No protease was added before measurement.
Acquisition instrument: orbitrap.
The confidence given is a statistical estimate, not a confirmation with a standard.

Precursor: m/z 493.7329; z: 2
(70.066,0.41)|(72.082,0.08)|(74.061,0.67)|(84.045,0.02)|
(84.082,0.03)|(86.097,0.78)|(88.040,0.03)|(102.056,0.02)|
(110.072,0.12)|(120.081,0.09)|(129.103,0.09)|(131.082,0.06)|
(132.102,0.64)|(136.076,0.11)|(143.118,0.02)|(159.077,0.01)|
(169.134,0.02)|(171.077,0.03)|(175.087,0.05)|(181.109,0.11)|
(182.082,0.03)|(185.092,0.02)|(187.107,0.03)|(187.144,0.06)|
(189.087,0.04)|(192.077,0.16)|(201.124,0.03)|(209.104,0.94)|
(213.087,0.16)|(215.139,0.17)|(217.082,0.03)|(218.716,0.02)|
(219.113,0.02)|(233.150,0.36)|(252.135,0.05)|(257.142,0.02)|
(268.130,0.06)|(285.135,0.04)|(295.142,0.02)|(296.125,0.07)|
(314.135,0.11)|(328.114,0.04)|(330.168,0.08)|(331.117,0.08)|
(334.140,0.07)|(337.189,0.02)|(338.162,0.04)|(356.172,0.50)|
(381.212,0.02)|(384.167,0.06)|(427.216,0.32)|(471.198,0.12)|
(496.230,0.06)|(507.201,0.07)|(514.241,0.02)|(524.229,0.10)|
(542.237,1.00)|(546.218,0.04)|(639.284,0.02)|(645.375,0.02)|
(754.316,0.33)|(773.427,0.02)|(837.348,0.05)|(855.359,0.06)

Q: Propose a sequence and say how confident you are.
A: {"AHFADPDTL": "firm"}

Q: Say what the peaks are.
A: y1 +L = 132.102, y2 +T = 233.150, b2 +AH = 209.104, b3 +F = 356.172, b5 +AD = 542.237, b6 +P = 639.284, b7 +D = 754.316, b8 +T = 855.359, y2-H2O = 215.139, y3-H2O = 330.168, y4-H2O = 427.216, b3-H2O = 338.162, b5-H2O = 524.229, b8-H2O = 837.348, a2 = 181.109, a5 = 514.241, int(DP-CO) = 185.092, int(DT-CO) = 189.087, int(DP) = 213.087, int(DT) = 217.082, int(FA) = 219.113, int(HF-CO) = 257.142, int(HF) = 285.135, int(PDT-H2O) = 296.125, int(PDT) = 314.135, int(DPD) = 328.114, int(FAD) = 334.140, int(HFAD) = 471.198, imm P = 70.066, imm T = 74.061, imm L/I = 86.097, imm D = 88.040, imm H = 110.072, imm F = 120.081

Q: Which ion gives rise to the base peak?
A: m/z 542.237 is b5: the first 5 residues (AHFAD), charge 1+.

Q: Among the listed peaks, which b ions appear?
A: b2, b3, b5, b6, b7 and b8.

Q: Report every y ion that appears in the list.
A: y1 and y2.